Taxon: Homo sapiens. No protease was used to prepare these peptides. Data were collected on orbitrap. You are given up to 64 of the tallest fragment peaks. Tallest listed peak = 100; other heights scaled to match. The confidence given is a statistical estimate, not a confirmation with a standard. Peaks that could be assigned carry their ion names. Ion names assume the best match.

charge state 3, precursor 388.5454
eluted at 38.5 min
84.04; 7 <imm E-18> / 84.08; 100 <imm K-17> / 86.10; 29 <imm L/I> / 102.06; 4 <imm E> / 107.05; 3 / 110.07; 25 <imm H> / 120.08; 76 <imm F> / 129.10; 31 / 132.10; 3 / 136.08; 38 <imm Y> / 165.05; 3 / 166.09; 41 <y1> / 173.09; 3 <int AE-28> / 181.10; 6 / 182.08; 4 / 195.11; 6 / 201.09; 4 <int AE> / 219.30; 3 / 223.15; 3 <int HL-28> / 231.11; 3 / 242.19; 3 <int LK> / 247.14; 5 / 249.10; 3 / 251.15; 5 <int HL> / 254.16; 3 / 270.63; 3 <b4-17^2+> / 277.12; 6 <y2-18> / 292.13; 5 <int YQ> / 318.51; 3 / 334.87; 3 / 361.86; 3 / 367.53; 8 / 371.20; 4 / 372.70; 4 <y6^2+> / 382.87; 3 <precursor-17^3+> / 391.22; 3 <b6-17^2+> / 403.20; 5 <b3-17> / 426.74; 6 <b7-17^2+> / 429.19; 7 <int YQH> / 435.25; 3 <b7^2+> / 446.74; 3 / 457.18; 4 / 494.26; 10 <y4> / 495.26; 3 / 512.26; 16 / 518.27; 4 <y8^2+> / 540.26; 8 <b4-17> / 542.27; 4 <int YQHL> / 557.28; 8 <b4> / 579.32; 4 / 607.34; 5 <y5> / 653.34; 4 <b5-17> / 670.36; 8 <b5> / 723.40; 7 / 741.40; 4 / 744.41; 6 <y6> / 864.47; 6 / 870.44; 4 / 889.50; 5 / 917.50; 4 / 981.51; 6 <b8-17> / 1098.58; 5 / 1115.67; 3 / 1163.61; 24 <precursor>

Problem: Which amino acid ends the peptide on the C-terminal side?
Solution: The residue is phenylalanine (F).

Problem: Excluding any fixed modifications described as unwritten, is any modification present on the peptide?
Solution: Negative.

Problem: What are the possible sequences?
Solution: KYQHLKAEF [near certain, 99%]

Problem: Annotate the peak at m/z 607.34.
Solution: The peak at m/z 607.34 comes from y5, that is, the last 5 residues (LKAEF), charge 1+.

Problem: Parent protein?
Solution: Early endosome antigen 1 (EEA1, Q15075), residues 387 to 395.

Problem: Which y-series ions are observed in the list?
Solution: y1, y4, y5, y6 and y8.